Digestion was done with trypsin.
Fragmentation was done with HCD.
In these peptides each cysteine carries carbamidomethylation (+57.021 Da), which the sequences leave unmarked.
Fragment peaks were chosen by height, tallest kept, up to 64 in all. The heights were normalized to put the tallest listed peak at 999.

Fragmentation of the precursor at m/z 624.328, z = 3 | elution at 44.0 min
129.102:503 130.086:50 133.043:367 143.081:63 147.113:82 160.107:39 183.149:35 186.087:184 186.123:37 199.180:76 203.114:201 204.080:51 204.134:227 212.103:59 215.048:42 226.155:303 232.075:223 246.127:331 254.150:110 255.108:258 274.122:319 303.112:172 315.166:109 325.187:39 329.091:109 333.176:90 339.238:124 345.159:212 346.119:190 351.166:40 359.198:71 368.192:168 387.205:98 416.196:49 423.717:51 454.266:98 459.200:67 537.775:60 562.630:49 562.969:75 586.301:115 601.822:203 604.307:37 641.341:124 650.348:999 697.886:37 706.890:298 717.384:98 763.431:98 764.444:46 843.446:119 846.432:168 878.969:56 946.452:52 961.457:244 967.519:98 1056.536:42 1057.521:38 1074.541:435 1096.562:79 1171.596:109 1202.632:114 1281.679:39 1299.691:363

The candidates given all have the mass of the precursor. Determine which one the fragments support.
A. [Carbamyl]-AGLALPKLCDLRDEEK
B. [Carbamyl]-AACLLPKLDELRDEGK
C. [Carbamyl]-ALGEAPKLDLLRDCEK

B

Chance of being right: 0.99
Identified fragments:
129.10 → y1-H2O
130.09 → y1-NH3
133.04 → imm(C(cam))
147.11 → y1
186.09 → b2
186.12 → y2-H2O
204.08 → int AC-CO
204.13 → y2
226.16 → int PK
232.08 → int AC
246.13 → int CL-CO
274.12 → int CL
315.17 → y3-H2O
333.18 → y3
339.24 → int LPK
345.16 → int ACL
346.12 → b3
359.20 → y6²⁺
387.21 → int CLL
423.72 → y7²⁺
454.27 → int PKLD
459.20 → b4
537.78 → y9²⁺
562.63 → y14³⁺
562.97 → y14³⁺ isotope
601.82 → y10²⁺
604.31 → y5
641.34 → y11-H2O²⁺
650.35 → y11²⁺
697.89 → y12-H2O²⁺
706.89 → y12²⁺
717.38 → y6
763.43 → y13²⁺
843.45 → y14²⁺
846.43 → y7
878.97 → y15²⁺
961.46 → y8
1056.54 → y9-H2O
1057.52 → y9-NH3
1074.54 → y9
1202.63 → y10
1281.68 → y11-H2O
1299.69 → y11